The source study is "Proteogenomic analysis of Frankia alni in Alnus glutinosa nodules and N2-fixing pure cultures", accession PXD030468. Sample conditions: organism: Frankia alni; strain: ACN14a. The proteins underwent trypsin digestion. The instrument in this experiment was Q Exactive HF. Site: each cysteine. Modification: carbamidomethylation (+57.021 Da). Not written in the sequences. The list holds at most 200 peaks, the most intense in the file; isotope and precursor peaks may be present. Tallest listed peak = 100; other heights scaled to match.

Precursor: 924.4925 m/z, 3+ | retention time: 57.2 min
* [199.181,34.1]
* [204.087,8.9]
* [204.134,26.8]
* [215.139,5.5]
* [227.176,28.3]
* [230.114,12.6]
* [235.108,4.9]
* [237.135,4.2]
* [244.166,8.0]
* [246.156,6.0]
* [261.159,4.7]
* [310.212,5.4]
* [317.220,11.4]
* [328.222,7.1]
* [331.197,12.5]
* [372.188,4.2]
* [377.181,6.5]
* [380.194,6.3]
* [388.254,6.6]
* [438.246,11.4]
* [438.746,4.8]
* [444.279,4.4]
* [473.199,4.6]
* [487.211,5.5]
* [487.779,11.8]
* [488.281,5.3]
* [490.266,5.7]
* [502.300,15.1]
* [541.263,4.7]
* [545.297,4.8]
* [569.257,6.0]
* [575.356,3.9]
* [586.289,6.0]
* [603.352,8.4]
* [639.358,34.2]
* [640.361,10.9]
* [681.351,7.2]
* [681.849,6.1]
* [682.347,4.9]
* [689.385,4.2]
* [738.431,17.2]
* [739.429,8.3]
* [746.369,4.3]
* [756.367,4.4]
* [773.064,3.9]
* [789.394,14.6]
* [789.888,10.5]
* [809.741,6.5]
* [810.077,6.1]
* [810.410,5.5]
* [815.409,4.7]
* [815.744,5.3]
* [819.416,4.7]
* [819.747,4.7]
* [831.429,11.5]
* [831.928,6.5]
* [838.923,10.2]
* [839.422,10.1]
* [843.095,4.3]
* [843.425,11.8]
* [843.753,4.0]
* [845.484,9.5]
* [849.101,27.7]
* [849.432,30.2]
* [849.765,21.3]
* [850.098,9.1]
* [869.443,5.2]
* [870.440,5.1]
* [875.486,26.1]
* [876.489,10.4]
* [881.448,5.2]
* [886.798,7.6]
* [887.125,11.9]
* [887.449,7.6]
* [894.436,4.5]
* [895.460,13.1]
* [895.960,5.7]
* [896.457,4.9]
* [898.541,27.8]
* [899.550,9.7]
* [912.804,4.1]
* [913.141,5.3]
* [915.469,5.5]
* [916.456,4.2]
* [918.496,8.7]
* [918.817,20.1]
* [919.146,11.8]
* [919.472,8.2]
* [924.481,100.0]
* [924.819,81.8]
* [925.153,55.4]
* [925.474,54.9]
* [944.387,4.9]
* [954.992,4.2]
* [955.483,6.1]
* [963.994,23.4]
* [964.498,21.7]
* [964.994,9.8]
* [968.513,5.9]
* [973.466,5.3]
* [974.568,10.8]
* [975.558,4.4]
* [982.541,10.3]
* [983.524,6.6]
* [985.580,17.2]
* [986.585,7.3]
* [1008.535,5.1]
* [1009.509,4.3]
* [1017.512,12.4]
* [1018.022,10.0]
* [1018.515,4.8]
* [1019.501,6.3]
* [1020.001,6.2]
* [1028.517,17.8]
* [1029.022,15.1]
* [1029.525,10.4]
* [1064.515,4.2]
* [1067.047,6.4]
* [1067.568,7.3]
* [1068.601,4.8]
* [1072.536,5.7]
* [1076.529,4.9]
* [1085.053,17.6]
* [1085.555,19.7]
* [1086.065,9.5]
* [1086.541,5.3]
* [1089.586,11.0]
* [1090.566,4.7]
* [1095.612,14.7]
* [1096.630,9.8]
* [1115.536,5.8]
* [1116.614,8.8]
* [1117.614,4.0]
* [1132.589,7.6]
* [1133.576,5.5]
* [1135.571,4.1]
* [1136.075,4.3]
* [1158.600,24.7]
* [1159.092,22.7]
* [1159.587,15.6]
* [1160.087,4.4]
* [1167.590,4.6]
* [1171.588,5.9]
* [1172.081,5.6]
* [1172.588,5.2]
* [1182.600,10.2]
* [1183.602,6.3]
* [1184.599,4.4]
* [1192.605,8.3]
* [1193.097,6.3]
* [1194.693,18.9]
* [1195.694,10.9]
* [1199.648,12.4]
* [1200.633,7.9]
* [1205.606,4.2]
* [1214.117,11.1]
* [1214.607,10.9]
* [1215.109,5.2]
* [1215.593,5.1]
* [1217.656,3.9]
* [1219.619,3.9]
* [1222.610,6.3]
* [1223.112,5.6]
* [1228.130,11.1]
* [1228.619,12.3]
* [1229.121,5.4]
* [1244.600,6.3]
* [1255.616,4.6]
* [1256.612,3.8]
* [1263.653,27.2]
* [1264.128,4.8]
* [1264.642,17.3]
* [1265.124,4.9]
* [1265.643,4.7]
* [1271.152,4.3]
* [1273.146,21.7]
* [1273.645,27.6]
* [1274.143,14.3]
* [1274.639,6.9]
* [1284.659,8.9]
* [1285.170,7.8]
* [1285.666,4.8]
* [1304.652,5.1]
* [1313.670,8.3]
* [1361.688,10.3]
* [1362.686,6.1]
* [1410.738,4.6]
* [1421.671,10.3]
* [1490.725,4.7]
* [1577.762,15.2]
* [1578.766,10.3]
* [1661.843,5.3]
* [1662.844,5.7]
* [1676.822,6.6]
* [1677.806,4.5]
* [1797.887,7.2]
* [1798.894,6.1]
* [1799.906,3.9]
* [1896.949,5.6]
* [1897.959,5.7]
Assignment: LLTQFLEHLVSEGSQDVHVHNALGK
Certainty: fairly high
Close rivals: nothing close
Mods: none
Formula: C123H195N35O38
Monoisotopic mass: 2770.4402 Da
Mass error: +5.6 ppm
Explained intensity: 58%
Backbone bonds with an ion: 23 of 24
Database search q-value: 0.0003
Observed mass: 2770.456 Da
Fragment assignments:
y2 204.134
y3 317.220
y4 388.254
y5 502.300
y6 639.358
y7 738.431
y8 875.486
y8²⁺ 438.246
y9 974.568
y9²⁺ 487.779
y10 1089.586
y10²⁺ 545.297
y11 1217.656
y12 1304.652
y13 1361.688
y13²⁺ 681.351
y14 1490.725
y15 1577.762
y15²⁺ 789.394
y16 1676.822
y16²⁺ 838.923
y17²⁺ 895.460
y18²⁺ 963.994
y19²⁺ 1028.517
y20²⁺ 1085.053
y21²⁺ 1158.600
y22²⁺ 1222.610
y23²⁺ 1273.146
y23³⁺ 849.101
y24³⁺ 886.798
b2 227.176
b3 328.222
b5 603.352
b7 845.484
b8 982.541
b9 1095.612
b10 1194.693
b12 1410.738
b16 1797.887
b17 1896.949
b18²⁺ 1017.512
b19²⁺ 1067.047
b20²⁺ 1135.571
b21²⁺ 1192.605
b22²⁺ 1228.130
b23²⁺ 1284.659
y10-NH3 1072.536
y11-H2O 1199.648
y11-NH3 1200.633
y18-H2O²⁺ 954.992
y18-NH3²⁺ 955.483
y19-H2O²⁺ 1019.501
y20-NH3²⁺ 1076.529
y22-NH3²⁺ 1214.117
y23-H2O²⁺ 1264.128
b3-H2O 310.212
b22-NH3²⁺ 1219.619
a2 199.181
a5 575.356
precursor-H2O³⁺ 918.496
precursor-NH3³⁺ 918.817
internal-LT 215.139
internal-TQ 230.114
internal-VH 237.135
internal-FL 261.159
internal-TQF 377.181
internal-LEH 380.194
internal-LTQF 490.266
y8²⁺ isotope 438.746
y9²⁺ isotope 488.281
y6 isotope 640.361
y13²⁺ isotope 681.849
y13²⁺ 2nd isotope 682.347
y7 isotope 739.429
y16²⁺ isotope 839.422
y23³⁺ isotope 849.432
y23³⁺ 2nd isotope 849.765
y23³⁺ 3rd isotope 850.098
y8 isotope 876.489
y24³⁺ isotope 887.125
y17²⁺ isotope 895.960
y17²⁺ 2nd isotope 896.457
precursor-NH3³⁺ isotope 919.146
y18²⁺ isotope 964.498
y18²⁺ 2nd isotope 964.994
b18²⁺ isotope 1018.022
b18²⁺ 2nd isotope 1018.515
y19-H2O²⁺ isotope 1020.001
y19²⁺ isotope 1029.022
y19²⁺ 2nd isotope 1029.525
y20²⁺ isotope 1085.555
y20²⁺ 2nd isotope 1086.065
b20²⁺ isotope 1136.075
y21²⁺ isotope 1159.092
y21²⁺ 2nd isotope 1159.587
y21²⁺ 3rd isotope 1160.087
b21²⁺ isotope 1193.097
b10 isotope 1195.694
y22²⁺ isotope 1223.112
y23²⁺ isotope 1273.645
y23²⁺ 2nd isotope 1274.143
y23²⁺ 3rd isotope 1274.639
b23²⁺ isotope 1285.170
b23²⁺ 2nd isotope 1285.666
y13 isotope 1362.686
y15 isotope 1578.766
b16 isotope 1798.894
b16 2nd isotope 1799.906
b17 isotope 1897.959